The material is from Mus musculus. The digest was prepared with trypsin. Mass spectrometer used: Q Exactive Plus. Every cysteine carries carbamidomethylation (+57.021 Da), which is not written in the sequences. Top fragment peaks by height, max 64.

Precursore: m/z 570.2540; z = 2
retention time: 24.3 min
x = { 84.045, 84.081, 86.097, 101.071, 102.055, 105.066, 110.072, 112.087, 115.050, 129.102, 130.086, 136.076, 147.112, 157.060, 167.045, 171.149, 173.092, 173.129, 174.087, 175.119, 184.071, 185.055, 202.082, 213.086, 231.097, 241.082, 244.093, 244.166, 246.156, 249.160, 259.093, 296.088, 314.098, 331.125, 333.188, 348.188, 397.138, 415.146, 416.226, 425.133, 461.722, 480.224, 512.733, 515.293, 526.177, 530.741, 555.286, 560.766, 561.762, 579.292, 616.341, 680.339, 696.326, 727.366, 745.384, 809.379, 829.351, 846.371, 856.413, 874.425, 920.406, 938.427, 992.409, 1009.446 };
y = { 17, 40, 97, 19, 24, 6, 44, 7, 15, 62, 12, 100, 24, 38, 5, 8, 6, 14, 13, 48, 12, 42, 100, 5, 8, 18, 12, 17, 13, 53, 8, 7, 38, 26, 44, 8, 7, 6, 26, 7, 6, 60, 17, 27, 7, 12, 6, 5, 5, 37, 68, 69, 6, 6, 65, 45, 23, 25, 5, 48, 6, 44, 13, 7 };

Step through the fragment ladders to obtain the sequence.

Taking the precursor at m/z 570.2540 with its charge of 2+, we get a neutral mass of 1138.493 Da.

y ions read from the C-terminal end; the starting point is water plus a proton (19.018):
y1 175.119: +156.101 = R
y2 246.156: +71.037 = A
y3 333.188: +87.032 = S
y4 480.224: +147.036 = M(+15.99)
y5 579.292: +99.068 = V
y6 680.339: +101.047 = T
y7 809.379: +129.040 = E
y8 938.427: +129.048 = E
From the final y ion to the whole peptide (MH+): 201.07 = a gap (could be N + S, in either order)

b ladder, read from the N-terminal end, beginning with a proton (1.007):
b2 202.082: +201.075 = a gap (could be N + S, in either order)
b3 331.125: +129.043 = E

From these steps alone: <gap 201.075>EETVM[Oxidation]SAR.

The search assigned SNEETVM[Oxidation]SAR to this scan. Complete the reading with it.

Gap 201.075 -> SN (201.075)
The whole peptide comes to 1138.492 Da, against 1138.493 measured.

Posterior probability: 99%
Peak annotations:
| m/z | ion |
|---|---|
| 175.119 | y(1) |
| 246.156 | y(2) |
| 333.188 | y(3) |
| 480.224 | y(4) |
| 579.292 | y(5) |
| 680.339 | y(6) |
| 809.379 | y(7) |
| 938.427 | y(8) |
| 202.082 | b(2) |
| 331.125 | b(3) |
| 416.226 | y(4)-CH4SO |
| 515.293 | y(5)-CH4SO |
| 616.341 | y(6)-CH4SO |
| 745.384 | y(7)-CH4SO |
| 874.425 | y(8)-CH4SO |
| 920.406 | y(8)-H2O |
| 184.071 | b(2)-H2O |
| 185.055 | b(2)-NH3 |
| 314.098 | b(3)-NH3 |
| 174.087 | a(2) |
| 84.045 | E-H2O immonium |
| 102.055 | E immonium |
| 112.087 | R-NH3 immonium |